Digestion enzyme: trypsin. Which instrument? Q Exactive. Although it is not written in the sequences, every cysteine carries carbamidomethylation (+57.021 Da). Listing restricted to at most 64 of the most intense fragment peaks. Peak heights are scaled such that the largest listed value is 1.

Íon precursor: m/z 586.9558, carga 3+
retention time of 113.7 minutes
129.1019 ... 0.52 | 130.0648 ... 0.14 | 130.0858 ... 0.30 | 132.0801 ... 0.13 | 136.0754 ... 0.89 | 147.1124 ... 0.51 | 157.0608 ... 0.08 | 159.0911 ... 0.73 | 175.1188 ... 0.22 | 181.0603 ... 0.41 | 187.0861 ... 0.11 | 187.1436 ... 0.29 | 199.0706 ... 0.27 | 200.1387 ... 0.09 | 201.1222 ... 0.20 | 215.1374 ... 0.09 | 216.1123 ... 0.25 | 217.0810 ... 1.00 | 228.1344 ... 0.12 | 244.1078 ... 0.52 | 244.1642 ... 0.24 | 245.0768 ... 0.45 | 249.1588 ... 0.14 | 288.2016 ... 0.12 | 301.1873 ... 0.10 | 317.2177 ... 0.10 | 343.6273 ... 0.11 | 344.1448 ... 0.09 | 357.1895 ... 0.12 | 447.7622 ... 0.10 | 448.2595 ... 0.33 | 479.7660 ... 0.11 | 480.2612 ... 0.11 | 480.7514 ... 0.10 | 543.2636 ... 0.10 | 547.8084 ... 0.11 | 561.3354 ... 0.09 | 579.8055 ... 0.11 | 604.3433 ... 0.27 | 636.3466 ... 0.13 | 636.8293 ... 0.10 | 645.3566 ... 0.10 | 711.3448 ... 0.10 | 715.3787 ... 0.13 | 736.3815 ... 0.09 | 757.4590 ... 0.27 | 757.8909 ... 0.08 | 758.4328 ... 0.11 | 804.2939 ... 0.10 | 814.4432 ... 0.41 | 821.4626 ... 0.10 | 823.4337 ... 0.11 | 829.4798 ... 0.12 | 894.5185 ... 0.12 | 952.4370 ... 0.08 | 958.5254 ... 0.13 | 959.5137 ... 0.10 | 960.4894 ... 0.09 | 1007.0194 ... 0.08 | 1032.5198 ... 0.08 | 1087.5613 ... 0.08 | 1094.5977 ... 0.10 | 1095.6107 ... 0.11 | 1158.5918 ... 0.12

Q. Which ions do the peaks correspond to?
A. {"129.1019": "y(1)-H2O", "130.0858": "y(1)-NH3", "147.1124": "y(1)", "159.0911": "imm W", "217.0810": "a(2)", "245.0768": "b(2)", "317.2177": "y(3)", "357.1895": "GWL internal", "447.7622": "y(8)-CH4SO^2", "448.2595": "y(4)", "479.7660": "y(8)^2", "547.8084": "y(10)-CH4SO^2", "561.3354": "y(5)", "579.8055": "y(10)^2", "604.3433": "y(11)-CH4SO^2", "636.3466": "y(11)^2", "757.4590": "y(7)-CH4SO", "757.8909": "y(13)^2", "821.4626": "y(7)", "894.5185": "y(8)-CH4SO", "958.5254": "y(8)", "1087.5613": "y(9)", "1094.5977": "y(10)-CH4SO", "1095.6107": "y(10)-CH4SO 13C", "1158.5918": "y(10)"}

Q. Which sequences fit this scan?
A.
1. DEGWLAEHM(ox)LIMGLK (99%)

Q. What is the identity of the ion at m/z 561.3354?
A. m/z 561.3354 is y(5): the last 5 residues (IMGLK), charge 1+.

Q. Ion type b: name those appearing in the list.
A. b2.

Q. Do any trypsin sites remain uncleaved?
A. Missed sites: 0.